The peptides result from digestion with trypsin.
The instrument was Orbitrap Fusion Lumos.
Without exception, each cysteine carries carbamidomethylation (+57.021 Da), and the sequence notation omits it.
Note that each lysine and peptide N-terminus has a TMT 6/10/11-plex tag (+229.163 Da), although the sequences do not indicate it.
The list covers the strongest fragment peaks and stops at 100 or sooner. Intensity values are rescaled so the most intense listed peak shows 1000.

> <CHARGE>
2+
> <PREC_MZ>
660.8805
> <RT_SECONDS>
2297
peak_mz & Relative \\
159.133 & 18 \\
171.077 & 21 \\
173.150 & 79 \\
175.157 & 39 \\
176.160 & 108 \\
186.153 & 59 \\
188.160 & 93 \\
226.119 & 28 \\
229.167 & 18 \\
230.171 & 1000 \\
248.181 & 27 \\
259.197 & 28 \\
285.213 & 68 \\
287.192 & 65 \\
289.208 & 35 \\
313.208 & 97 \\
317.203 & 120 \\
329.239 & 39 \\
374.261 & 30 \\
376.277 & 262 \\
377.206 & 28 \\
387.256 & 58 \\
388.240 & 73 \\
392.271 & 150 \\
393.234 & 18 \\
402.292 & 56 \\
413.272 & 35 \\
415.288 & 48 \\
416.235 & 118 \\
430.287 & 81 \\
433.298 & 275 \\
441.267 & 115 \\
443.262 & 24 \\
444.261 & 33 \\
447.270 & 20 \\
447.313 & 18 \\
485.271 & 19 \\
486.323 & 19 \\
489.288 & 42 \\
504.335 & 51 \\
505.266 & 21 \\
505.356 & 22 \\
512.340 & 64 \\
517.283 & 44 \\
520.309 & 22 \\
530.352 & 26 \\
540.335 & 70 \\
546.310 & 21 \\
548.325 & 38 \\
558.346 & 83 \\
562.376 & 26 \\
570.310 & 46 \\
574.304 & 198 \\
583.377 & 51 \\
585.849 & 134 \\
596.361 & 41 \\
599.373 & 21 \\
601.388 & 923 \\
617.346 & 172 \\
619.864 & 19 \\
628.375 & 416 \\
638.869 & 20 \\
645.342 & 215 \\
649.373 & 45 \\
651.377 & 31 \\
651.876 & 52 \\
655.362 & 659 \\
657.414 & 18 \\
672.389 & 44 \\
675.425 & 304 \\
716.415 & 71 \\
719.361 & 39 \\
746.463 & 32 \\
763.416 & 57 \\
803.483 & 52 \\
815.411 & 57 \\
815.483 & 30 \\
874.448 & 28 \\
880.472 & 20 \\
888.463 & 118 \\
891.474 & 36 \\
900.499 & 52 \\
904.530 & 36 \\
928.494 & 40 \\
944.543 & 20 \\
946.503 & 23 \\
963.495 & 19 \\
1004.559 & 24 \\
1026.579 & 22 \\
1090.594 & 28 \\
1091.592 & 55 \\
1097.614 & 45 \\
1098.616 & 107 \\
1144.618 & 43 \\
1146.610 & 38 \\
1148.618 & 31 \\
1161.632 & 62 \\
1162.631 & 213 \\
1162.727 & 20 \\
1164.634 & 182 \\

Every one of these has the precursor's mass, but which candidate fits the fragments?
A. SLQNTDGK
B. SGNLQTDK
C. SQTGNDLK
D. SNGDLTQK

Pick A, SLQNTDGK. Counting the matched b and y ions gives 12 for A, 3 for B, 4 for C and 4 for D.

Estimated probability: 0.99
Annotated peaks: 230.171 = intact tag, 289.208 = a1, 317.203 = b1, 376.277 = y1, 402.292 = a2, 415.288 = y2-H2O, 430.287 = b2, 433.298 = y2, 530.352 = a3, 540.335 = b3-H2O, 548.325 = y3, 558.346 = b3, 649.373 = y4, 651.876 = precursor-H2O++, 655.362 = b4-NH3, 672.389 = b4, 763.416 = y5, 874.448 = y6-NH3, 888.463 = b6, 891.474 = y6, 1004.559 = y7
Likely interfering peptide: M(ox)QVDPQK [z=2] - 504.335 = y2, 505.266 = b2, 601.388 = y3, 716.415 = y4, 719.361 = b4, 815.483 = y5